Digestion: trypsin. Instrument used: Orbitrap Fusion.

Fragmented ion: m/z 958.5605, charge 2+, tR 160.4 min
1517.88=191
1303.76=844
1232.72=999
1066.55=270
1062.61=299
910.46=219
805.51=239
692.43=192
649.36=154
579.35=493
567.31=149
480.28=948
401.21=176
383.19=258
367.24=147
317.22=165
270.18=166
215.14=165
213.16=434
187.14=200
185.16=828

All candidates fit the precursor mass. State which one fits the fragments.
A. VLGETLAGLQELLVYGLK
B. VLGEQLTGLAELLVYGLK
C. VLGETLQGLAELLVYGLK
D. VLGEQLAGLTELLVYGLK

Option A, VLGETLAGLQELLVYGLK.

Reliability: 99%
Fragment matches: 185.16: a2 | 187.14: int TL-CO | 213.16: b2 | 215.14: int TL | 270.18: b3 | 317.22: y3 | 401.21: int LGET | 480.28: y4 | 579.35: y5 | 692.43: y6 | 805.51: y7 | 1062.61: y9 | 1232.72: y11 | 1303.76: y12 | 1517.88: y14